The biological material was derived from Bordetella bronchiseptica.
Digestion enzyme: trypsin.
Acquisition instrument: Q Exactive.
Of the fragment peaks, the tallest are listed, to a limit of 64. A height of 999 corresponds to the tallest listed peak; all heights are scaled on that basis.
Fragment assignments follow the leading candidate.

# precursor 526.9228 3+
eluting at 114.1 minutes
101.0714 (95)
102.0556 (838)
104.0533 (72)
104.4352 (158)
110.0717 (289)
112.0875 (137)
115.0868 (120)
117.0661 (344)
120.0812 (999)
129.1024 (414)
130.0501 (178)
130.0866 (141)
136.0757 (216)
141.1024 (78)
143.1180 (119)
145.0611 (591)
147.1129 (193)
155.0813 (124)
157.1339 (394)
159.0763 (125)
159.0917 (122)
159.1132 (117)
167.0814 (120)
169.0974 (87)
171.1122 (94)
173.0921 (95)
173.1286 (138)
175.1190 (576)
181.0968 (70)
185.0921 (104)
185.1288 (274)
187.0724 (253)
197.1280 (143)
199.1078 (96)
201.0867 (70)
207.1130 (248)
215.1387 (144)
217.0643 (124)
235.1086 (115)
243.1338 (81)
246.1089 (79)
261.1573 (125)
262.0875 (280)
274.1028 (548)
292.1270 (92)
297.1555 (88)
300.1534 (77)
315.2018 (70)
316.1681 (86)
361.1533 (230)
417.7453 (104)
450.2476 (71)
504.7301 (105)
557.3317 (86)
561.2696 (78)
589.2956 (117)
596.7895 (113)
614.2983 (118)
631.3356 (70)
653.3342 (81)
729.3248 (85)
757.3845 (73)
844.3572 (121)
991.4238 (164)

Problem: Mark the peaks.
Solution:
175.1190 → y1 +R
631.3356 → y5
316.1681 → y5^2+
504.7301 → y8^2+ +FDD
561.2696 → y9^2+ +I
596.7895 → y10^2+ +A
653.3342 → y11^2+ +L
145.0611 → b2 +SG
274.1028 → b3 +E
614.2983 → y5-NH3
729.3248 → y6-NH3
844.3572 → y7-NH3
991.4238 → y8-NH3
117.0661 → a2
246.1089 → a3
300.1534 → GEL internal
102.0556 → imm E
112.0875 → imm R-NH3
120.0812 → imm F

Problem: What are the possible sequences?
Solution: SGELAIFDDNGRER - confident, 99%

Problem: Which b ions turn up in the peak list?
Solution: b2 and b3.

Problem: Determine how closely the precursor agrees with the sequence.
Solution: m/z (calc) = 526.9217; error = +2.0 ppm.

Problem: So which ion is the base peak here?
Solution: The peak at m/z 120.0812 belongs to imm F, i.e. the immonium ion of phenylalanine.

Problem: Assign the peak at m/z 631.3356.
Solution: The peak at m/z 631.3356 belongs to y5, i.e. the last 5 residues (NGRER), charge 1+.